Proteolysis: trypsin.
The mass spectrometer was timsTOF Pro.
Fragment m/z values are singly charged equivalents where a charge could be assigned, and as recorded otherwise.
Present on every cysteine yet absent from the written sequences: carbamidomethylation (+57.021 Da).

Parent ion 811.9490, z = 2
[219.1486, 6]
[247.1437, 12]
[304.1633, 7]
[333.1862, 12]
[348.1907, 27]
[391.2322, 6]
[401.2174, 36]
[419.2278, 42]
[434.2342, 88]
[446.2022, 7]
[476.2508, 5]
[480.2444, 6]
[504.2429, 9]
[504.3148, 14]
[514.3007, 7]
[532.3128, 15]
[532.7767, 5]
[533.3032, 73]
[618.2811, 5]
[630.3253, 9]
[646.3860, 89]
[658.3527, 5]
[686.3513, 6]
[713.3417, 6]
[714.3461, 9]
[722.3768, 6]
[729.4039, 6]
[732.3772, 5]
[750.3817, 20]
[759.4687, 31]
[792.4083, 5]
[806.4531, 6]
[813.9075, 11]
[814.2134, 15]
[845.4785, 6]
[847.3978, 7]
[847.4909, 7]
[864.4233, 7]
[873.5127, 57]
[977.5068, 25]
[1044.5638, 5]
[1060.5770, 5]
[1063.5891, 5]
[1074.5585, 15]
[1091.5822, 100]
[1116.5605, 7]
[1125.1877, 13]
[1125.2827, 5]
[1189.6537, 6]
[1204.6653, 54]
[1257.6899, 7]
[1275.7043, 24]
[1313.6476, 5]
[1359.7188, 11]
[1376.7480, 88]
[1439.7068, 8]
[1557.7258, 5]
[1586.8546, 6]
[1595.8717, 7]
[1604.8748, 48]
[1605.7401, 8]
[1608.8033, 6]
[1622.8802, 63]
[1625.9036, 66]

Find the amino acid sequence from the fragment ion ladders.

The precursor is at m/z 811.9490, its charge is 2+, and its neutral mass is 1621.883 Da.

With water plus a proton (19.018) as the starting point, the y ladder from the C-terminus reads:
y 333.1862: +314.1684 = perhaps K + W (order unknown)
y 434.2342: +101.0480 = T
y 533.3032: +99.0690 = V
y 646.3860: +113.0828 = L/I
y 759.4687: +113.0827 = L/I
y 873.5127: +114.0440 = N
y 1091.5822: +218.0695 = perhaps A + M(+15.99), or M + S (order unknown)
y 1204.6653: +113.0831 = L/I
y 1275.7043: +71.0390 = A
y 1376.7480: +101.0437 = T
Taking the last y ion from MH+ leaves 246.14 = perhaps F + V (order unknown)

b ions in order from the N-terminus, measured from a proton (1.007):
b2 247.1437: +246.1364 = perhaps F + V (order unknown)
b3 348.1907: +101.0470 = T
b4 419.2278: +71.0371 = A
b5 532.3128: +113.0850 = L/I
b 750.3817: +218.0689 = perhaps A + M(+15.99), or M + S (order unknown)
b 864.4233: +114.0416 = N
b 977.5068: +113.0835 = L/I
b 1189.6537: +212.1469 = perhaps L/I + V (order unknown)

So far the sequence reads [246.1364 Da]TAL[218.0689 Da]NLLVT[314.1684 Da], with masses in place of the unread parts. L = Leu or Ile.

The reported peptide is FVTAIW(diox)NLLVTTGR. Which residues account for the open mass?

FV weighs 246.137, for the gap of 246.1364.
W(diox) weighs 218.069, for the gap of 218.0689.
TGR weighs 314.170, for the gap of 314.1684.
Total: 1621.883 Da calculated, 1621.883 Da from the precursor.

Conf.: probable
Annotation:
ion	m/z
y3	333.19
y4	434.23
y5	533.30
y6	646.39
y7	759.47
y8	873.51
y9	1091.58
y10	1204.67
y11	1275.70
y12	1376.75
b2	247.14
b3	348.19
b4	419.23
b5	532.31
b6	750.38
b7	864.42
b8	977.51
b10	1189.65
y9-NH3	1074.56
y11-H2O	1257.69
y12-NH3	1359.72
y13-H2O++	729.40
b4-H2O	401.22
b5-H2O	514.30
b7-NH3	847.40
a2	219.15
a4	391.23
a5	504.31
prec	1622.88
internal-IW(diox)N	446.20
internal-TAIW(diox)	504.24